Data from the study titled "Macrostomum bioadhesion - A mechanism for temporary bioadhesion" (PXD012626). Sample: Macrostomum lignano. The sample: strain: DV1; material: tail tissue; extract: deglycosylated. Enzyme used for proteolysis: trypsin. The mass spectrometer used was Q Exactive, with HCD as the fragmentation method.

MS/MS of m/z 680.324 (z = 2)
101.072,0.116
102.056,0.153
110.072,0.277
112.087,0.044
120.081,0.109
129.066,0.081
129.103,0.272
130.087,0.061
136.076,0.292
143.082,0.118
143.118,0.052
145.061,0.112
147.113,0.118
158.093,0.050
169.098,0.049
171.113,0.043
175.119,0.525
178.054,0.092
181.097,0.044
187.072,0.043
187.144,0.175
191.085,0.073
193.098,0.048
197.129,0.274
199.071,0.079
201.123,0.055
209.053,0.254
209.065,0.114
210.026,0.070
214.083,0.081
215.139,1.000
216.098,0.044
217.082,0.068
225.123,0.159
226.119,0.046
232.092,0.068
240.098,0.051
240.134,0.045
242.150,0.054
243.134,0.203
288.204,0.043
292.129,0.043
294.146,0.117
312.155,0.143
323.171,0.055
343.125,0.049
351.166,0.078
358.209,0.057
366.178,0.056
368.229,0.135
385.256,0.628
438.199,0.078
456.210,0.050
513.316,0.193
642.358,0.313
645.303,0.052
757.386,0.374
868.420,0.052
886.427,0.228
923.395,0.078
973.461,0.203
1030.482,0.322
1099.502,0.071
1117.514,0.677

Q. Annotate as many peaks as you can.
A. 101.072 is immonium Q, 102.056 is a1, 112.087 is immonium R-NH3, 145.061 is int(SG), 158.093 is y1-NH3, 175.119 is y1, 199.071 is int(SE-H2O), 201.123 is int(LS), 214.083 is int(SGS-H2O), 215.139 is a2, 217.082 is int(SE), 225.123 is b2-H2O, 226.119 is int(QP), 232.092 is int(SGS), 243.134 is b2, 288.204 is y2, 312.155 is b3-H2O, 368.229 is y3-NH3, 385.256 is y3, 456.210 is b5-H2O, 513.316 is y4, 642.358 is y5, 757.386 is y6, 868.420 is y7-H2O, 886.427 is y7, 973.461 is y8, 1030.482 is y9, 1099.502 is y10-H2O, 1117.514 is y10

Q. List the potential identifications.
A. {"ELSGSEDEQPLR": 0.99}